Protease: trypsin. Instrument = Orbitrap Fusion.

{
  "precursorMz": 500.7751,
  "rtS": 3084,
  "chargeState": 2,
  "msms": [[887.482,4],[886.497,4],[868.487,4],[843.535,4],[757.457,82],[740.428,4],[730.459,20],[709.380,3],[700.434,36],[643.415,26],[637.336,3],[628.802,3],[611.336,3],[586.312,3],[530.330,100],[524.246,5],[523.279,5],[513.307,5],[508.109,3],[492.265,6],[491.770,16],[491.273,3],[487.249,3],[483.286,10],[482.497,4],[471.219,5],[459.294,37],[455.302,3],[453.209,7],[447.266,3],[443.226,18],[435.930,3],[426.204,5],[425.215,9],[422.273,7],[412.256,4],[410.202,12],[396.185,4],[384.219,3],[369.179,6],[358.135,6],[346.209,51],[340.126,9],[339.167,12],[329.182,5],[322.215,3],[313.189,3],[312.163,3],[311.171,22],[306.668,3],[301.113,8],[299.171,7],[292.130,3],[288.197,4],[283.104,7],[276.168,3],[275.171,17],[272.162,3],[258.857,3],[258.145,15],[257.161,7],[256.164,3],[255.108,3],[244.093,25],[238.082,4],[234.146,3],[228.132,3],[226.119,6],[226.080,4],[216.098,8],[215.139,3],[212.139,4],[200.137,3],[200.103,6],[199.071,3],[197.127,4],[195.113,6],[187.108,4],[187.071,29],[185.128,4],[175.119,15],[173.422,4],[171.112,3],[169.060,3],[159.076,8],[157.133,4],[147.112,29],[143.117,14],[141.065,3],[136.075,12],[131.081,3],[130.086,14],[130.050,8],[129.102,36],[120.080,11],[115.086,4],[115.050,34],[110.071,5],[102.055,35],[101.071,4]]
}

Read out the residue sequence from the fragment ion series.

Taking the precursor at m/z 500.7751 with its charge of 2+, we get a neutral mass of 999.536 Da.

y series, reading in from the C-terminus, initial value water plus a proton (19.018):
y1 147.112: +128.094 = K
y2 275.171: +128.059 = Q
y3 346.209: +71.038 = A
y4 459.294: +113.085 = L/I
y5 530.330: +71.036 = A
y6 643.415: +113.085 = L/I
y7 700.434: +57.019 = G
y8 757.457: +57.023 = G
y9 886.497: +129.040 = E
From: last y ion; to: whole peptide (MH+); difference: 114.05 = perhaps N, or G + G

b series from the N-terminal end, starting value H+ (1.007):
b(n) 115.050: +114.043 = perhaps N, or G + G
b(n) 244.093: +129.043 = E
b(n) 301.113: +57.020 = G
b(n) 358.135: +57.022 = G
b(n) 471.219: +113.084 = L/I

Putting the steps together: <114.043>EGGLALAQK. This is not a full sequence. L is written for L/I.

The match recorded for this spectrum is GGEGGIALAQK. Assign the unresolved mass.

The gap of 114.043 is GG, calculated 114.043.
Whole peptide: calculated 999.535 Da, measured 999.536.

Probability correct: 0.99
Matched peaks: 147.112 y1 | 275.171 y2 | 346.209 y3 | 459.294 y4 | 530.330 y5 | 643.415 y6 | 322.215 y6++ | 700.434 y7 | 757.457 y8 | 886.497 y9 | 115.050 b2 | 244.093 b3 | 301.113 b4 | 358.135 b5 | 471.219 b6 | 129.102 y1-H2O | 130.086 y1-NH3 | 257.161 y2-H2O | 258.145 y2-NH3 | 329.182 y3-NH3 | 513.307 y5-NH3 | 740.428 y8-NH3 | 868.487 y9-H2O | 226.080 b3-H2O | 283.104 b4-H2O | 340.126 b5-H2O | 453.209 b6-H2O | 524.246 b7-H2O | 637.336 b8-H2O | 216.098 a3 | 443.226 a6 | 491.770 p-H2O++ | 492.265 p-NH3++ | 143.117 internal GI-CO | 157.133 internal IA-CO | 159.076 internal GE-CO | 169.060 internal GE-H2O | 171.112 internal GI | 185.128 internal IA | 187.071 internal GE | 200.103 internal AQ | 228.132 internal GGI | 256.164 internal ALA | 299.171 internal GGIA | 313.189 internal LAQ | 101.071 imm(Q) | 102.055 imm(E)